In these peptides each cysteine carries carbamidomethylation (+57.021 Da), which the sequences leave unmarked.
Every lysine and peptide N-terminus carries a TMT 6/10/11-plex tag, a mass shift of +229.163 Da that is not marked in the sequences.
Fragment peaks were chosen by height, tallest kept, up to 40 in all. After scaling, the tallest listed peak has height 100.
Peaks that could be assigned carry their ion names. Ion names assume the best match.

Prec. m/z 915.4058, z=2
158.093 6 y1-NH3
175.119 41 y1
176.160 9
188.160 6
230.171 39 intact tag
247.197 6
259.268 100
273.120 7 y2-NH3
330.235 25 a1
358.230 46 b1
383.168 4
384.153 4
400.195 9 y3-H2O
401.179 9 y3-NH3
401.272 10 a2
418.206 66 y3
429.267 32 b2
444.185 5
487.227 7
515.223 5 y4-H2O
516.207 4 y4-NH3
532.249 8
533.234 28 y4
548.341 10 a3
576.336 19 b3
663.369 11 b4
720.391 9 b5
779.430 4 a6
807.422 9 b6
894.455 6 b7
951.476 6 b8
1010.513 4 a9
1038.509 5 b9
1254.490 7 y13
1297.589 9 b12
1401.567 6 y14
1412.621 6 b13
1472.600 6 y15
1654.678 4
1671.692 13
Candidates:
1. QAFSGSSGSSGDN(deam)QDR (confidence 99%)
Modified residues: deamidation on N13; Molecular formula: C69[13C]4H113N22[15N]O32; Theoretical neutral mass: 1828.8027 Da; Precursor mass error: -3.1 ppm; Share of listed intensity explained: 73%; Cleavages seen: 12 of 15; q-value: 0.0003; From protein: Uncharacterized protein YhcM (yhcM, P54597); Protein positions: 62-77; Observed mass: 1828.797 Da

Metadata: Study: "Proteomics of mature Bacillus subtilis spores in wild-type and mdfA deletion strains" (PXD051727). The sample originates from Bacillus subtilis PY79. The sample: strain: PY79; material: mature spores; extract: high pH reversed-phase peptide fraction; fraction: 1. The digesting enzyme was trypsin. Which instrument? Orbitrap Fusion.